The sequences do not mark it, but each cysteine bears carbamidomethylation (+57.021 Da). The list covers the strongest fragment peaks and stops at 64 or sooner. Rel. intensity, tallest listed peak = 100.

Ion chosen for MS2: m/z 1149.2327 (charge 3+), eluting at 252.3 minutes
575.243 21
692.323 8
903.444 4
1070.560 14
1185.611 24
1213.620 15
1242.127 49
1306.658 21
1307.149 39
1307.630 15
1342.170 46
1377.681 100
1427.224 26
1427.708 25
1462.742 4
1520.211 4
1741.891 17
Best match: TTGFDAVAAEGGSAAVEAVGAAHNAGISAFVGEELAK [very likely, 90%]
Modifications: none; Calculated monoisotopic mass: 3444.6797 Da; Precursor mass error: -1.0 ppm; Explained intensity: 83%; Bond coverage: 9 of 36; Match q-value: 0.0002; Protein match: Electron transfer flavoprotein subunit alpha (etfA, Q88F97); Location: 149-185; Protein's organism: Pseudomonas putida; Observed mass: 3444.676 Da; Residues whose order the peaks leave open: T1-D5, G12-A15, V16-V19, G20-K37
Identified fragments: b6-H2O 575.243, b7 692.323, y22^2+ 1070.560, y26^2+ 1213.620, y27^2+ 1242.127, y28^2+ 1306.658, y28^2+ iso1 1307.149, y29^2+ 1342.170, y30^2+ 1377.681, y31^2+ 1427.224, y32^2+ 1462.742, y18 1741.891

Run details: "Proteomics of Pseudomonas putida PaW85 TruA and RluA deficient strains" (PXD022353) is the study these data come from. The biological source of the sample is Pseudomonas putida KT2440. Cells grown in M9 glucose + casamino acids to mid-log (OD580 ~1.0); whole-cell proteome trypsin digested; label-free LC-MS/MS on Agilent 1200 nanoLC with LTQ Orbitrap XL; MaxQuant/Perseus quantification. Recorded for this sample: strain: PaW85 (KT2440 isogenic); material: whole cells; genotype: truA deletion; medium: M9 glucose + casamino acids; time: mid-log phase. enzyme=trypsin. Spectra were acquired on LTQ Orbitrap XL.